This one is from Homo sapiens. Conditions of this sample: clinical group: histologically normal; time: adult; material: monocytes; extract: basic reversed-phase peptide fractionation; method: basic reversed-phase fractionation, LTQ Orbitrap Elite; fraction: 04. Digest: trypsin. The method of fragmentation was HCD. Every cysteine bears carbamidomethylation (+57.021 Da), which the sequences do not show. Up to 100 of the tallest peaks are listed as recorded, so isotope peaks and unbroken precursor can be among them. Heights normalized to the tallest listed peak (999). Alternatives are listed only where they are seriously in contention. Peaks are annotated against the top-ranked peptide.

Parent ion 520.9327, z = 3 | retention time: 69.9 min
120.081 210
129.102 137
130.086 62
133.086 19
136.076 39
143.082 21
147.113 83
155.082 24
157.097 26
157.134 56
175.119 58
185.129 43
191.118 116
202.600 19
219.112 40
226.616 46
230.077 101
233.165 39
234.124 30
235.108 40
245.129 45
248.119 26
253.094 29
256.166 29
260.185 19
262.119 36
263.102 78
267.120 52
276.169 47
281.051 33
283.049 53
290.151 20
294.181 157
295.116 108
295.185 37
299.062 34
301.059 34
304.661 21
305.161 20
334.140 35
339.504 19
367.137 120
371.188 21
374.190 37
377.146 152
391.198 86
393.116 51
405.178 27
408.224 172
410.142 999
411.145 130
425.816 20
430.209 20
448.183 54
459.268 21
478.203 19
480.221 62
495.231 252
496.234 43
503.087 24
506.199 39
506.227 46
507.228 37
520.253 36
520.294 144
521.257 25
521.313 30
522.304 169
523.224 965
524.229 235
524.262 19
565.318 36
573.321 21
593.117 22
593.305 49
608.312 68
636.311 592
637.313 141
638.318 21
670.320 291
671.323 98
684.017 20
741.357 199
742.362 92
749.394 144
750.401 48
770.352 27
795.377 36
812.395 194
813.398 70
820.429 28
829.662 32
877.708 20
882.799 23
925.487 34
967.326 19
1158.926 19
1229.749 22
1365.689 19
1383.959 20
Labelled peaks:
immonium F 120.081
y1-H2O 129.102
y1-NH3 130.086
internal AA 143.082
y1 147.113
internal LA-CO 157.134
internal LA 185.129
internal AF-CO 191.118
internal AF 219.112
internal DN 230.077
internal FD-CO 235.108
internal HD 253.094
internal LAA 256.166
b5++ 262.119
internal FD 263.102
a3 267.120
y2-H2O 276.169
internal AAF 290.151
y2 294.181
b3 295.116
y2 isotope 295.185
internal AFD 334.140
internal FDN 377.146
y3-NH3 391.198
internal AAFD 405.178
y3 408.224
b4 410.142
b4 isotope 411.145
internal AFDN 448.183
a5 495.231
a5 isotope 496.234
y4-NH3 506.227
b5 523.224
b5 isotope 524.229
a6 608.312
b6 636.311
b6 isotope 637.313
b6 2nd isotope 638.318
y5 670.320
y5 isotope 671.323
y6 741.357
y6 isotope 742.362
b7 749.394
b7 isotope 750.401
y7 812.395
y7 isotope 813.398
b8 820.429
y8 925.487
Assignment: [+43.0058]-GGHDIILAAFDNFK
How sure: 0.99
Next best: n/a
PTMs: carbamylation on the N-terminus
Calculated mass: 1559.7732 Da
Error: +1.9 ppm
Backbone bonds with an ion: 10 of 13
Protein match: Formin-like protein 1 (FMNL1, O95466)
Residues: 284-297
Observed mass: 1559.776 Da